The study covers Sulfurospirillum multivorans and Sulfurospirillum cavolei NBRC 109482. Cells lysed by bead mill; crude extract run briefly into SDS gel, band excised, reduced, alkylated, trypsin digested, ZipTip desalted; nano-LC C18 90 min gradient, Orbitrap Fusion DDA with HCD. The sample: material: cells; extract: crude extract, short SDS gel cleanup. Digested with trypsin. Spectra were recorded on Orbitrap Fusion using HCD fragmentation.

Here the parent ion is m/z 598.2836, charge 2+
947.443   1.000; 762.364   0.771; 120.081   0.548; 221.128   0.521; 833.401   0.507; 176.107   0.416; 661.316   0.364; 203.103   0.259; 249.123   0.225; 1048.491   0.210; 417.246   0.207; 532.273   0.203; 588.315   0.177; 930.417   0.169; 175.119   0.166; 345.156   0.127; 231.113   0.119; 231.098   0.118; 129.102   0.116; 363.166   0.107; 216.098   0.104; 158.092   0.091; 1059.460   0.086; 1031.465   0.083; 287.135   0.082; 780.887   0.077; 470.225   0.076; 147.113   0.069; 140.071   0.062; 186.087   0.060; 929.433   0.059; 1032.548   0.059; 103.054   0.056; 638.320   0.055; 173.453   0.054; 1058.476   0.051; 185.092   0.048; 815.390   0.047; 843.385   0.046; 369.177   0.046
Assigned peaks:
120.081 imm F
158.092 y(1)-NH3
175.119 y(1)
186.087 int NA
203.103 int TE-CO
216.098 int TN
221.128 a(2)
231.098 int TE
231.113 b(2)-H2O
249.123 b(2)
287.135 y(2)-NH3
345.156 b(3)-H2O
363.166 b(3)
417.246 y(3)
532.273 y(4)
661.316 y(5)
762.364 y(6)
815.390 y(7)-H2O
833.401 y(7)
929.433 y(8)-H2O
930.417 y(8)-NH3
947.443 y(8)
1031.465 y(9)-NH3
1048.491 y(9)
Best candidate: FTNATEDLER
Posterior probability: 99%
Also possible: -
Theoretical neutral mass: 1194.5517 Da
Mass error: +0.8 ppm
Matched intensity: 80%
Backbone bonds with an ion: 8 of 9
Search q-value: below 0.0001
Source protein: ATP-dependent zinc metalloproteinase (SMUL_1694, A0AA86ALC9)
Location: 471-480
Species: Sulfurospirillum multivorans
Neutral mass: 1194.553 Da